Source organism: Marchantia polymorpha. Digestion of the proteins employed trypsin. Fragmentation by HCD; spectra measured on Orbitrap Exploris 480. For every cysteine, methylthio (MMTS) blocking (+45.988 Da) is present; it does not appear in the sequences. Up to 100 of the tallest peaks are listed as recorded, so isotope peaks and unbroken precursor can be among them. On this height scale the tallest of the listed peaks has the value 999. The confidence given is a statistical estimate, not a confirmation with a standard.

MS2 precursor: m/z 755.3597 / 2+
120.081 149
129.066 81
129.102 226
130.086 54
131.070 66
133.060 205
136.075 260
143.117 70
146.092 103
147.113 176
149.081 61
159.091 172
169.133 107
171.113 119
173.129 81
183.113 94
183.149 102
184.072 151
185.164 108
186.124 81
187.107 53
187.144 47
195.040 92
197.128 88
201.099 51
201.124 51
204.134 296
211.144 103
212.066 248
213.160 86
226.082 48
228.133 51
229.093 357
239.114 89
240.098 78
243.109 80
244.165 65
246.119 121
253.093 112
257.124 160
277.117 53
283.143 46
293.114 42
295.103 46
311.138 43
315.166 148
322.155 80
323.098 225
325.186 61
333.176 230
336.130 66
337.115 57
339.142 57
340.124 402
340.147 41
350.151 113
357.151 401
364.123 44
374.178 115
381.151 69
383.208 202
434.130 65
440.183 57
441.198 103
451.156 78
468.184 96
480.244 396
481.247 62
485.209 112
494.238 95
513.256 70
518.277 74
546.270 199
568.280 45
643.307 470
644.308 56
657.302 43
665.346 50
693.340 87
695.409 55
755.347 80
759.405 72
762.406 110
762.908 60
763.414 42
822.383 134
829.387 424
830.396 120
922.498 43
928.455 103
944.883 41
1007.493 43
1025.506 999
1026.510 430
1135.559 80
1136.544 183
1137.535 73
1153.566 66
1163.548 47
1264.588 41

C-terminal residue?
K (lysine).

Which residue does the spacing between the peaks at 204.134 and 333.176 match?
The gap is 129.042, which matches glutamate (E), residue mass 129.043.

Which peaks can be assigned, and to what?
147.11 (y1 +K) | 204.13 (y2 +G) | 333.18 (y3 +E) | 480.24 (y4 +F) | 643.31 (y5 +Y) | 829.39 (y6 +W) | 928.46 (y7 +V) | 1025.51 (y8 +P) | 513.26 (y8++) | 1153.57 (y9 +Q) | 229.09 (b2 +NN) | 357.15 (b3 +Q) | 485.21 (b4 +Q) | 129.10 (y1-H2O) | 130.09 (y1-NH3) | 186.12 (y2-H2O) | 187.11 (y2-NH3) | 315.17 (y3-H2O) | 1007.49 (y8-H2O) | 1135.56 (y9-H2O) | 1136.54 (y9-NH3) | 568.28 (y9-H2O++) | 1264.59 (y10-NH3) | 212.07 (b2-NH3) | 339.14 (b3-H2O) | 340.12 (b3-NH3) | 468.18 (b4-NH3) | 201.10 (a2) | 169.13 (int PV-CO) | 197.13 (int PV) | 243.11 (int NQ) | 257.12 (int QQ) | 277.12 (int FE) | 283.14 (int YF-CO) | 311.14 (int YF) | 322.16 (int WY-CO) | 325.19 (int QPV) | 350.15 (int WY) | 383.21 (int PVW) | 440.18 (int YFE) | 546.27 (int PVWY) | 693.34 (int PVWYF) | 822.38 (int PVWYFE) | 120.08 (imm F) | 136.08 (imm Y) | 159.09 (imm W) | 481.25 (y4 13C) | 644.31 (y5 13C) | 830.40 (y6 13C) | 1026.51 (y8 13C)

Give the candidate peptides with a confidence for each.
#1 NNQQPVWYFEGK [almost certain, 99%]

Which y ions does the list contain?
y1, y2, y3, y4, y5, y6, y7, y8 and y9.